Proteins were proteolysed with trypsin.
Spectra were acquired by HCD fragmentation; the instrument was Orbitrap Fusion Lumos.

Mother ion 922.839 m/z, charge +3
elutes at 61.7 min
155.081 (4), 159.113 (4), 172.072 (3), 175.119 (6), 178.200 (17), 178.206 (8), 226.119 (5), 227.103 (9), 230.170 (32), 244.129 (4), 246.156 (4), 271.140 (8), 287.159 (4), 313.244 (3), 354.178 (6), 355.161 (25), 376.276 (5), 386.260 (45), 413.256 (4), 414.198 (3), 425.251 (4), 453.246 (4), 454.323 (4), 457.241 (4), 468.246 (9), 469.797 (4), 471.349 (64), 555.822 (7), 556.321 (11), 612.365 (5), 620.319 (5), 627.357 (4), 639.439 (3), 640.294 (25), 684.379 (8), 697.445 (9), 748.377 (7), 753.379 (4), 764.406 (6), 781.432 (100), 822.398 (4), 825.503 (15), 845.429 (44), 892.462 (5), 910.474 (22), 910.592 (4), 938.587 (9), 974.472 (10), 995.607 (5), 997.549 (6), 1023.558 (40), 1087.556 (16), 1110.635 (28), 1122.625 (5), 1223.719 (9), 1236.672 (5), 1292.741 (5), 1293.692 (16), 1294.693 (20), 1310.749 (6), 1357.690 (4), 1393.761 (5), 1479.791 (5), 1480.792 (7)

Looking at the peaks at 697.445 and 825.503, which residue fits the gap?
gap=128.058; residue=glutamine (Q); residue mass=128.059

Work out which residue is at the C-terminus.
Arginine, i.e. R.

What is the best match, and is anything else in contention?
LK(tmt)PEQLGDISVGNVLEPGAGAVM(ox)AR, very high

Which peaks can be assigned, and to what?
ion	m/z
y1	175.119
y2	246.156
y6	620.319
y8	748.377
y9	845.429
y10	974.472
y11	1087.556
y14	1357.690
b2	471.349
b4	697.445
b5	825.503
b5++	413.256
b6	938.587
b6++	469.797
b7	995.607
b8	1110.635
b8++	555.822
b9	1223.719
b9++	612.365
b10	1310.749
y6-CH4SO	556.321
y7-CH4SO	627.357
y8-CH4SO	684.379
y9-CH4SO	781.432
y10-CH4SO	910.474
y11-CH4SO	1023.558
y12-CH4SO	1122.625
y13-CH4SO	1236.672
y14-CH4SO	1293.692
y16-CH4SO	1479.791
b2-NH3	454.323
b10-H2O	1292.741
a6	910.592
PGA internal	226.119
SVG internal	244.129
VGN internal	271.140
PGAGA internal	354.178
PEQ internal	355.161
QLGD internal	414.198
PGAGAV internal	453.246
PEQL internal	468.246
PEQLGD internal	640.294
cleaved tag	230.170
y14-CH4SO isotope	1294.693
y16-CH4SO isotope	1480.792

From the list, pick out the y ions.
y1, y2, y6, y8, y9, y10, y11 and y14.

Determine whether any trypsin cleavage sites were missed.
None present.

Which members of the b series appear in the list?
b2, b4, b5, b6, b7, b8, b9 and b10.